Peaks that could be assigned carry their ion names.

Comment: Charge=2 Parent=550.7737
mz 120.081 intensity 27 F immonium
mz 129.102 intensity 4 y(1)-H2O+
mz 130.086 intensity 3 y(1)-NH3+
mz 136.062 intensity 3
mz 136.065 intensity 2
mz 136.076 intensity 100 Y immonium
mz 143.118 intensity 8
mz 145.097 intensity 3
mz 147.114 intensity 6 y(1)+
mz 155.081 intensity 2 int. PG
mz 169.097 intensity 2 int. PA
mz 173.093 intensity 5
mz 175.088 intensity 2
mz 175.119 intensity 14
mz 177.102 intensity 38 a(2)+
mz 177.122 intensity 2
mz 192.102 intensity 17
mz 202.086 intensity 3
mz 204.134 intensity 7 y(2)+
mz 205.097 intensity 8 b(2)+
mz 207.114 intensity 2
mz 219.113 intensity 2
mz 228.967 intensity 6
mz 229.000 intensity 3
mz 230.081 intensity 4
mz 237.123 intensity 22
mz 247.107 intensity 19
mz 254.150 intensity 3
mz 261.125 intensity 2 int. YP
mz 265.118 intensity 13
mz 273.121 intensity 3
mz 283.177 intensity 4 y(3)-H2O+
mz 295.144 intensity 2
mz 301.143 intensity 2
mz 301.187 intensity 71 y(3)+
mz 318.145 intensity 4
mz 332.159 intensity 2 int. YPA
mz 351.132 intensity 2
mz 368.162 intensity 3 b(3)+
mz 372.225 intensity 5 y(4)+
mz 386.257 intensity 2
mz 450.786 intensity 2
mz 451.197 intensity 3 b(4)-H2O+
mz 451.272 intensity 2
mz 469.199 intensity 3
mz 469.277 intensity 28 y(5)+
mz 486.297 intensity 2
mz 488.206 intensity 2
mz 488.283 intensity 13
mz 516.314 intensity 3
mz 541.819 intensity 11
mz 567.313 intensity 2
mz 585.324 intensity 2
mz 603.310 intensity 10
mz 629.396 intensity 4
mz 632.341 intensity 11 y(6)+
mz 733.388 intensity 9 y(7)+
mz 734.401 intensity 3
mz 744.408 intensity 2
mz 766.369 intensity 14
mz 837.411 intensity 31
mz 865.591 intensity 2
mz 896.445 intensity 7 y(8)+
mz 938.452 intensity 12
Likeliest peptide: GFYTYPAPGK
How sure: 99%
Share of listed intensity explained: 56%
Observed mass: 1099.533 Da
Stretches of unproven order: G1-F2
Another precursor seems to contribute: YTAYDALER/2 at m/z 551.26, with 175.119: y(1)+ | 265.118: b(2)+ | 488.283: y(4)+ | 603.310: y(5)+ | 766.369: y(6)+ | 837.411: y(7)+ | 938.452: y(8)+

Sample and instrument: Conditions of this sample: organism: Metallosphaera javensis; material: whole cells; treatment: none (host monoculture). Enzyme: trypsin. Spectra were recorded on Orbitrap Exploris 480 using HCD fragmentation.